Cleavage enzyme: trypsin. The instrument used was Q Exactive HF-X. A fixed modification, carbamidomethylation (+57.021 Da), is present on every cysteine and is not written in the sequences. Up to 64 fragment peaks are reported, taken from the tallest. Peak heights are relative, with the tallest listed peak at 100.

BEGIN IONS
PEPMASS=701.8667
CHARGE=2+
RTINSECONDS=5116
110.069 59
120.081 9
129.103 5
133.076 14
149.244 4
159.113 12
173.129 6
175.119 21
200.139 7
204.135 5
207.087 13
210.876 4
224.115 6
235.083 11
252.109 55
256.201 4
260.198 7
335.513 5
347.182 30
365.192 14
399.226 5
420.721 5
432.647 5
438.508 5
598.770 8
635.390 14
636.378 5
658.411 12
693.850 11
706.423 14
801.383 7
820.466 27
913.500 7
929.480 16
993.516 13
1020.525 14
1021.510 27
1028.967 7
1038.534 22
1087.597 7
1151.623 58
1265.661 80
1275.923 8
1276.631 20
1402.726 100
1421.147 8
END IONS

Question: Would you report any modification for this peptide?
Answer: Yes. Mods: dioxidation on W4.

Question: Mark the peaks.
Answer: y1 +R at 175.12 | y5 at 635.39 | y6 +A at 706.42 | y7 +N at 820.47 | y8 +W(diox) at 1038.53 | y9 +L at 1151.62 | y10 +N at 1265.66 | b2 +HN at 252.11 | b3 +L at 365.19 | y8-H2O at 1020.53 | y8-NH3 at 1021.51 | b2-NH3 at 235.08 | b3-H2O at 347.18 | a2 at 224.12 | p at 1402.73 | immonium H at 110.07 | immonium F at 120.08

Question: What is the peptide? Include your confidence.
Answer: HNLW(diox)NASLFLR (probable, 90%)

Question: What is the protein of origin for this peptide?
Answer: Phospholipase A2 (LOC724436, A0A7M7LKE8), residues 87 to 97.

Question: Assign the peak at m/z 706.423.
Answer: The ion at m/z 706.423 is y6, corresponding to the last 6 residues (ASLFLR), charge 1+.